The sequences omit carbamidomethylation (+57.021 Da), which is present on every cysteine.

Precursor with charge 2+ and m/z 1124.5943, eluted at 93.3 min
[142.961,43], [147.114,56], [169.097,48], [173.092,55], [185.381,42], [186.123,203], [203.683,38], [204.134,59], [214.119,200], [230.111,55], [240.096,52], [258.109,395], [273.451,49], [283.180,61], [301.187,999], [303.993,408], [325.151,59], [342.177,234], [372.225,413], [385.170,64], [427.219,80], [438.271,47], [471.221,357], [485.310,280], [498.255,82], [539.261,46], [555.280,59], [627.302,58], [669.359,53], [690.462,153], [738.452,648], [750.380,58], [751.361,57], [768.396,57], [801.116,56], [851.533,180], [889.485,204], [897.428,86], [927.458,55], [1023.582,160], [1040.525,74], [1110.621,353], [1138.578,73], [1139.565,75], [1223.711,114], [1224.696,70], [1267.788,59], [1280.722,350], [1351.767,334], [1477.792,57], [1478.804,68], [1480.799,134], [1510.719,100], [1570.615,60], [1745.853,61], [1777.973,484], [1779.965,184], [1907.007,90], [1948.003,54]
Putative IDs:
- NVQEPSLEAGLSGDLPGVLAPGK (confidence 0.99)
PTMs: none
Calculated monoisotopic mass: 2247.1747 Da
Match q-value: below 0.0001
Protein: GRAM domain containing 1B (GRAMD1B, A0A3Q1LXS5)
Protein positions: 50-72
Species: Bos taurus
Observed mass: 2247.174 Da
Order not shown by the fragments: N1-V2, P5-L7, G13-D14, P16-V18
Peak annotations: 147.114 -> y1 +K | 204.134 -> y2 +G | 301.187 -> y3 +P | 372.225 -> y4 +A | 485.310 -> y5 +L | 738.452 -> y8 +PGV | 851.533 -> y9 +L | 1023.582 -> y11 +GD | 1110.621 -> y12 +S | 1223.711 -> y13 +L | 1280.722 -> y14 +G | 1351.767 -> y15 +A | 1480.799 -> y16 +E | 1777.973 -> y19 +PSL | 889.485 -> y19 2+ | 1907.007 -> y20 +E | 214.119 -> b2 +NV | 342.177 -> b3 +Q | 471.221 -> b4 +E | 768.396 -> b7 +PSL | 897.428 -> b8 +E | 1138.578 -> b11 +AGL | 1510.719 -> b15 | 1948.003 -> b20 | 325.151 -> b3-NH3 | 750.380 -> b7-H2O | 751.361 -> b7-NH3 | 1745.853 -> b18-H2O | 186.123 -> a2 | 169.097 -> int AP | 240.096 -> int QE-H2O | 258.109 -> int QE | 427.219 -> int EPSL | 438.271 -> int PGVLA | 498.255 -> int PSLEA | 555.280 -> int PSLEAG

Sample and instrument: The sample analysed here came from Bos taurus. Recorded for this sample: material: testes parenchyma. Peptides were generated by digestion with trypsin. Fragment spectra were generated by HCD and measured on Q Exactive.